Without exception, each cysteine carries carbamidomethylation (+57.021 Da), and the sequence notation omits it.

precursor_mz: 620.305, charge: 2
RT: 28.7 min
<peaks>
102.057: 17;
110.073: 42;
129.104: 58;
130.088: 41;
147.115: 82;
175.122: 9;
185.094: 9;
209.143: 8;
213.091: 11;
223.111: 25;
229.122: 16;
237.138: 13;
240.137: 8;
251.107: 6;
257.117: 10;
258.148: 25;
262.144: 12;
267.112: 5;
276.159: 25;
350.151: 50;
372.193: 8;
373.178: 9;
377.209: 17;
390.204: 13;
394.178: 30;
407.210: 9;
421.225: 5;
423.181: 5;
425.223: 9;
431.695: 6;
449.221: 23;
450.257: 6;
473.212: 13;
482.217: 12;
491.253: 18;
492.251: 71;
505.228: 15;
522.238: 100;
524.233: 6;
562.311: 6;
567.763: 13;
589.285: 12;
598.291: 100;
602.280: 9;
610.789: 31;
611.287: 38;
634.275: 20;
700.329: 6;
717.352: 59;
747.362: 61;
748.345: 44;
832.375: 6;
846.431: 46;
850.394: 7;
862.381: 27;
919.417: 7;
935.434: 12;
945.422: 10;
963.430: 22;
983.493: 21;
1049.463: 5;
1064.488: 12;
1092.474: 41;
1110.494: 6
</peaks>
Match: [Delta:H(2)C(2)]-TEHVIEDQDK
Posterior probability: 0.85
Close rivals: none of these, probability 0.15
Monoisotopic mass: 1238.5779 Da
Backbone bonds with an ion: 8 of 9
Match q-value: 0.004
Organism: Brochothrix thermosphacta
Order not shown by the fragments: T1-E2
Fragment assignments: 102.06 (imm. E), 110.07 (imm. H), 129.10 (y1-H2O), 130.09 (y1-NH3), 147.12 (y1), 209.14 (int(HV-CO)), 229.12 (a2), 237.14 (int(HV)), 257.12 (b2), 262.14 (y2), 267.11 (int(EH)), 372.19 (y3-H2O), 373.18 (y3-NH3), 390.20 (y3), 394.18 (b3), 492.25 (y8++), 505.23 (y4), 634.28 (y5), 747.36 (y6), 846.43 (y7), 983.49 (y8)

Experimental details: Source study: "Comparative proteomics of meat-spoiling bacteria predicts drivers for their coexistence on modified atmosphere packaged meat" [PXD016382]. Sample details: material: bacterial cells; medium: meat simulation medium; time: exponential growth phase. The digestion used trypsin. Spectra from Q Exactive HF-X, fragmentation method HCD.